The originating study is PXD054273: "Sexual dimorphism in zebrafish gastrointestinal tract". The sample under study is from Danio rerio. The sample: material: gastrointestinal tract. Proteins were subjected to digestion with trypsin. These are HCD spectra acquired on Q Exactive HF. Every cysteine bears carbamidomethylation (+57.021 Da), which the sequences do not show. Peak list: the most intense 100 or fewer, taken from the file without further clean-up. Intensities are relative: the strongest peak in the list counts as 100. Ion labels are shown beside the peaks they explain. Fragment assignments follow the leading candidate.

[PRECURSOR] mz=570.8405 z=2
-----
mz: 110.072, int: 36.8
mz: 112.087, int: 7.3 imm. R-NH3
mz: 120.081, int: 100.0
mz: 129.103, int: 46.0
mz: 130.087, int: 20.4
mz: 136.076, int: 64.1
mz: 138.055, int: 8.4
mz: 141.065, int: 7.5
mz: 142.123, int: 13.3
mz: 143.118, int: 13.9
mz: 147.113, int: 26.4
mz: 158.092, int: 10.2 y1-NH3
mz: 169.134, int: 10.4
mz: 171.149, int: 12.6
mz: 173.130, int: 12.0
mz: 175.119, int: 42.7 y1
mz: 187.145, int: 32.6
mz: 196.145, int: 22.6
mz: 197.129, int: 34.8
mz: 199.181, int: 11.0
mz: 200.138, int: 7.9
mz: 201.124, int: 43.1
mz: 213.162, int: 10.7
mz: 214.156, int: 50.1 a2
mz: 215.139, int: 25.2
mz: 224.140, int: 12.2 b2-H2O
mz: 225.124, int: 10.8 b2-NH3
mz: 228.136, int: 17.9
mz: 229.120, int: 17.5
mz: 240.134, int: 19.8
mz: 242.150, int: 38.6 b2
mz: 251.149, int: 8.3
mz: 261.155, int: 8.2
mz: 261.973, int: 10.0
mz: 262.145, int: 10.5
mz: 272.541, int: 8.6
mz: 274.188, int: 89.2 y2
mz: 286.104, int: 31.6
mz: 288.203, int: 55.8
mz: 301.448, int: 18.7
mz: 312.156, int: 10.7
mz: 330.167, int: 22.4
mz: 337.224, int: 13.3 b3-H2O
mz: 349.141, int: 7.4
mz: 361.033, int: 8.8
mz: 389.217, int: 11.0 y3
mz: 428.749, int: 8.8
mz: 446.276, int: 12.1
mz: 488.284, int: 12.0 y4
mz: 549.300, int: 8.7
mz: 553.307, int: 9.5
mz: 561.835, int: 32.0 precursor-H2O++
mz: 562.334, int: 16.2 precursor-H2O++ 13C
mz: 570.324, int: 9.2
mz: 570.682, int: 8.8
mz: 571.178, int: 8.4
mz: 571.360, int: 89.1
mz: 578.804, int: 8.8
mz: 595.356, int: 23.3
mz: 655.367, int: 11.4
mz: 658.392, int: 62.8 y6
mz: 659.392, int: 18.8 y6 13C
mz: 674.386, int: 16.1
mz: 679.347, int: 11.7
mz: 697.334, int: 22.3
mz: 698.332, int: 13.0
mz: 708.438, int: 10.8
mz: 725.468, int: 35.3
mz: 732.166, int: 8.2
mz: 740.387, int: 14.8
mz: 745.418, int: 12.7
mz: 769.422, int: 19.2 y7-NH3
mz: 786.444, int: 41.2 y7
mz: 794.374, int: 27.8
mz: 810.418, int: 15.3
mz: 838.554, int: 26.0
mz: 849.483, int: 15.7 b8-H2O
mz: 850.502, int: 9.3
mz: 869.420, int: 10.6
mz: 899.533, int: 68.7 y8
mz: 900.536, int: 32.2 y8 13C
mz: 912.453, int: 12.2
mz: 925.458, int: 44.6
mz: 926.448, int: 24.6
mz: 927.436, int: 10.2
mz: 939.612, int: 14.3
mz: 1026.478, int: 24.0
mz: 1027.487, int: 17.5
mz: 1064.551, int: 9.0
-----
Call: QILQGLVDVR
Assignment confidence: confident
Other possibilities: -
Mods: none
Theoretical neutral mass: 1139.6663 Da
Cleavages seen: 7 of 9
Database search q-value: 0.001
Observed mass: 1139.666 Da